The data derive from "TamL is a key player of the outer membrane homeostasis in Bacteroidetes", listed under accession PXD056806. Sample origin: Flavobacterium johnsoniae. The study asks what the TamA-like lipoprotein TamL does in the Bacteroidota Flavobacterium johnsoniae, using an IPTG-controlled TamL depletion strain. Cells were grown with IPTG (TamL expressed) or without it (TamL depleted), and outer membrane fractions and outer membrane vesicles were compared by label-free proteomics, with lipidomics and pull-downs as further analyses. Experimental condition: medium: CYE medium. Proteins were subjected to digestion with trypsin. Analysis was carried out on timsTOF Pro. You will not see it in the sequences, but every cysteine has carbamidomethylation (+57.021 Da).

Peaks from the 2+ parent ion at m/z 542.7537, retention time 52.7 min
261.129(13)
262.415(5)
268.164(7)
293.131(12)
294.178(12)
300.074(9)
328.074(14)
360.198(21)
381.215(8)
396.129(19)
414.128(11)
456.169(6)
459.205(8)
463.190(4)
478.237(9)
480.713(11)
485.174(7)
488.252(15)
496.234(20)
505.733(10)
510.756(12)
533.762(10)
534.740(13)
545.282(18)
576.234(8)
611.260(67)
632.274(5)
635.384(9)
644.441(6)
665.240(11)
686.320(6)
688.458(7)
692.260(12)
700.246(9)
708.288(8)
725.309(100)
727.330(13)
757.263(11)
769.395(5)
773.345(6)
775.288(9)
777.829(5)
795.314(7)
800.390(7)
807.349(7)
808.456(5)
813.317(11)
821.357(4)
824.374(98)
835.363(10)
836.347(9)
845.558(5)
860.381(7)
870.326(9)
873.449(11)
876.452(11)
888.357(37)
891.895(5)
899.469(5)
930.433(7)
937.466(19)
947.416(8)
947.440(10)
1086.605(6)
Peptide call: M(+15.99)LVNDDSFK (confidence 0.99)
Mods: oxidation on M1
Calculated monoisotopic mass: 1083.4907 Da
Backbone bonds with an ion: 7 of 8
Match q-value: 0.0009
From protein: Susd and RagB outer membrane lipoprotein (SAMN05444388_10227, A0A1M5IBB6)
Protein's organism: Flavobacterium johnsoniae
Stretches of unproven order: F8-K9
Ion assignments:
261.129(13) <b2+>
262.415(5) <n/a>
268.164(7) <n/a>
293.131(12) <n/a>
294.178(12) <y2+>
300.074(9) <n/a>
328.074(14) <n/a>
360.198(21) <b3+>
381.215(8) <y3+>
396.129(19) <n/a>
414.128(11) <n/a>
456.169(6) <n/a>
459.205(8) <n/a>
463.190(4) <n/a>
478.237(9) <y4-H2O+>
480.713(11) <n/a>
485.174(7) <n/a>
488.252(15) <n/a>
496.234(20) <y4+>
505.733(10) <n/a>
510.756(12) <parent-CH4SO++>
533.762(10) <n/a>
534.740(13) <n/a>
545.282(18) <n/a>
576.234(8) <n/a>
611.260(67) <y5+>
632.274(5) <n/a>
635.384(9) <n/a>
644.441(6) <n/a>
665.240(11) <n/a>
686.320(6) <n/a>
688.458(7) <n/a>
692.260(12) <n/a>
700.246(9) <n/a>
708.288(8) <y6-NH3+>
725.309(100) <y6+>
727.330(13) <b7-CH4SO+>
757.263(11) <n/a>
769.395(5) <n/a>
773.345(6) <n/a>
775.288(9) <n/a>
777.829(5) <n/a>
795.314(7) <n/a>
800.390(7) <n/a>
807.349(7) <y7-NH3+>
808.456(5) <n/a>
813.317(11) <n/a>
821.357(4) <n/a>
824.374(98) <y7+>
835.363(10) <n/a>
836.347(9) <n/a>
845.558(5) <n/a>
860.381(7) <n/a>
870.326(9) <n/a>
873.449(11) <n/a>
876.452(11) <n/a>
888.357(37) <n/a>
891.895(5) <n/a>
899.469(5) <n/a>
930.433(7) <n/a>
937.466(19) <y8+>
947.416(8) <n/a>
947.440(10) <n/a>
1086.605(6) <n/a>